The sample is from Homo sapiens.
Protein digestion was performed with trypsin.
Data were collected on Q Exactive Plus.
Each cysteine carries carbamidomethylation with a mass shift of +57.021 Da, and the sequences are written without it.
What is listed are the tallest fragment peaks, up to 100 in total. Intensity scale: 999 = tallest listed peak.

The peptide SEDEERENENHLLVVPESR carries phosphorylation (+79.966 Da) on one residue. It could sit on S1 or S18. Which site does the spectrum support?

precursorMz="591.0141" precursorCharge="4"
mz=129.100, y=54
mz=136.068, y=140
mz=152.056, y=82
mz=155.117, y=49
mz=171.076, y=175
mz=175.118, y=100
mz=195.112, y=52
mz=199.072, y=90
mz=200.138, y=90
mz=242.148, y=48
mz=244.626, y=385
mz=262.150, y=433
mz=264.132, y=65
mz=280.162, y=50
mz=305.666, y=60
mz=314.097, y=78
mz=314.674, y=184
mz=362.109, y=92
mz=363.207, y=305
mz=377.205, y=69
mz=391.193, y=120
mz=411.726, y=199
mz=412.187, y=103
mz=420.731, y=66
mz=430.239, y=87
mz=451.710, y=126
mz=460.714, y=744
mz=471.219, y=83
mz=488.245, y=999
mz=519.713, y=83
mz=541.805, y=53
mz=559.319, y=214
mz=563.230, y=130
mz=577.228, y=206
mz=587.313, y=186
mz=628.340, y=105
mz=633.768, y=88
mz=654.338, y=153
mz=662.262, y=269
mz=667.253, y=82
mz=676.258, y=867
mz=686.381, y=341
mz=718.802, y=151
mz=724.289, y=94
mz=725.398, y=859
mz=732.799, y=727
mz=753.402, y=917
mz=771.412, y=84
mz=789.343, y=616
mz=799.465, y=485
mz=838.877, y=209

The fragment evidence, y_4++ at 244.626, y_2 at 262.150 and y_7 at 799.465, agrees with S1 but not with S18. S(ph)EDEERENENHLLVVPESR, with S1 as the site.

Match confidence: very strong
Peaks accounted for: y_1 (175.118), b_2-H3PO4 (199.072), y_4++ (244.626), y_2 (262.150), b_3-H3PO4 (314.097), y_3 (391.193), y_4-NH3 (471.219), y_4 (488.245), y_5 (587.313), b_11-H3PO4++ (676.258), y_6 (686.381), b_12-H3PO4++ (732.799), b_13-H3PO4++ (789.343), y_7 (799.465), b_14-H3PO4++ (838.877)